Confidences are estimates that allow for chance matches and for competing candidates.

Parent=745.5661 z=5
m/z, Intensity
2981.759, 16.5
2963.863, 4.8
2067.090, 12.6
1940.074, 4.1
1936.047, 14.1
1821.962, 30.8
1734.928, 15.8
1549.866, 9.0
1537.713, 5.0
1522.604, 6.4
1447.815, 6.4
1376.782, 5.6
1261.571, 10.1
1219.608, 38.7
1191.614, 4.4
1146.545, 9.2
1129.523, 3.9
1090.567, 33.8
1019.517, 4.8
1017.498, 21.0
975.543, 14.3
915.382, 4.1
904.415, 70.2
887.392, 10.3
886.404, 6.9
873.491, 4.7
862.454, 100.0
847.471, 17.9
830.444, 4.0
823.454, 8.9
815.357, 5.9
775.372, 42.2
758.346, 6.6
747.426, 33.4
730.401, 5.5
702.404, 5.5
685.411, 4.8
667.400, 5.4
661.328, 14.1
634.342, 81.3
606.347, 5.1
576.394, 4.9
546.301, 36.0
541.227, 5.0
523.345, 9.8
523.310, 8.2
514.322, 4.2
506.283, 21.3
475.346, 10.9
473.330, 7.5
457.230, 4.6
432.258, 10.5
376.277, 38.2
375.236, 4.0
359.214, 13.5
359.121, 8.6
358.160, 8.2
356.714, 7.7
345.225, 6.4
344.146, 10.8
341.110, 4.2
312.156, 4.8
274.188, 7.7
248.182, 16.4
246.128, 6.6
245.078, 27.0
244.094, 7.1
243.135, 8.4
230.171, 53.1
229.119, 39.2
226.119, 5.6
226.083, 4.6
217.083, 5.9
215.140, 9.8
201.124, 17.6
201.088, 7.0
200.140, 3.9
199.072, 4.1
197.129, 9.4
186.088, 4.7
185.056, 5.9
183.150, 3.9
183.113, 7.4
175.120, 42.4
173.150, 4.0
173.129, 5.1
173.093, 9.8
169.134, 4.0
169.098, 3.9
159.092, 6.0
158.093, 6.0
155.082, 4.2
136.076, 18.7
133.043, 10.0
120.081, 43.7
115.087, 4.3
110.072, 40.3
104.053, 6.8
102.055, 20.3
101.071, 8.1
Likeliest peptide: AEGSDVANAVLDGADC[Carbamidomethyl]IMLSGETAK[TMT6plex]GDYPLEAVR
Conf.: strong, 90%
Modified residues: carbamidomethylation on C16 and a TMT 6/10/11-plex tag on K25
Elemental formula: C154[13C]4H256N41[15N]O57S2
Mass error: -0.8 ppm
Matched intensity: 20%
Bond coverage: 11 of 33
Protein match: Pyruvate kinase PKM (PKM, P14618)
Position in protein: 343-376
Organism: Homo sapiens
Neutral mass: 3722.794 Da
Identified fragments:
230.171	tag ion
175.120	y1
1821.962	y15
102.055	imm E
136.076	imm Y
847.471	y7
1734.928	y14
133.043	imm C(cam)
173.093	a2
274.188	y2
201.088	b2
104.053	imm M
345.225	y3
1447.815	y11
158.093	y1-NH3
815.357	b9
1376.782	y10
541.227	b6-H2O
1019.517	y9
830.444	y7-NH3

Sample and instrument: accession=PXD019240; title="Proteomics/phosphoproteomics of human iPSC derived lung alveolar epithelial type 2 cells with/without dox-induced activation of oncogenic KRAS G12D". Sample organism: Homo sapiens. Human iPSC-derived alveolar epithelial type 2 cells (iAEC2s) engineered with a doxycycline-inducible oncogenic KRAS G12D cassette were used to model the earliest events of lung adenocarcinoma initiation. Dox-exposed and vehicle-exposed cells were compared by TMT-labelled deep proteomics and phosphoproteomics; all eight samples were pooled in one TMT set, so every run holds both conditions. Enzyme: trypsin. The data come from Q Exactive HF-X. The peak lists were processed by MaxQuant, which moves fragments of known charge to their 1+ m/z.